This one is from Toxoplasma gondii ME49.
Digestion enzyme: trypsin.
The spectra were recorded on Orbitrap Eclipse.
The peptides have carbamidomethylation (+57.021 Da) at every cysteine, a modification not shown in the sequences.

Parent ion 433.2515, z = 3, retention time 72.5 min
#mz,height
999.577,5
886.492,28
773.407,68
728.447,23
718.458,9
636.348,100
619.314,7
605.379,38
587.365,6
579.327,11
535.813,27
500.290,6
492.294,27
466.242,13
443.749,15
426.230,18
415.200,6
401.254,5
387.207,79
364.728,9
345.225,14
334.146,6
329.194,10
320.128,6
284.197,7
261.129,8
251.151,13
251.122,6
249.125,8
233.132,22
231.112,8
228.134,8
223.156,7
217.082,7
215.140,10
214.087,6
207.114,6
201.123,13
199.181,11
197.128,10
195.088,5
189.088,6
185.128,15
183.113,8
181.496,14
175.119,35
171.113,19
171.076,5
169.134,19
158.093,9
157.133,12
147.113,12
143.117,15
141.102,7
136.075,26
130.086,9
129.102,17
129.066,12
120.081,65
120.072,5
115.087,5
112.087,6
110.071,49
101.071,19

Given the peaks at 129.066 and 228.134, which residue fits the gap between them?
gap=99.068; residue=valine (V); residue mass=99.068

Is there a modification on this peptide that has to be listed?
Nope.

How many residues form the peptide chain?
13 residues in total.

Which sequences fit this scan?
GAVALLHGLGSFR (confidence 0.99)

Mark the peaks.
175.119: y(1), 466.242: y(4), 579.327: y(5), 636.348: y(6), 773.407: y(7), 387.207: y(7)++, 886.492: y(8), 443.749: y(8)++, 999.577: y(9), 500.290: y(9)++, 535.813: y(10)++, 129.066: b(2), 228.134: b(3), 158.093: y(1)-NH3, 101.071: a(2), 143.117: internal AV-CO, 157.133: internal AL-CO, 171.113: internal AV, 185.128: internal AL, 195.088: internal HG, 223.156: internal LH-CO, 251.151: internal LH, 284.197: internal VAL, 110.071: imm(H), 112.087: imm(R-NH3), 120.081: imm(F)

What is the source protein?
TLD protein (TGME49_237280, S8G4L8), residues 813 to 825.

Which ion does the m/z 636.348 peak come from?
m/z 636.348, ion y(6), the last 6 residues (GLGSFR), charge 1+.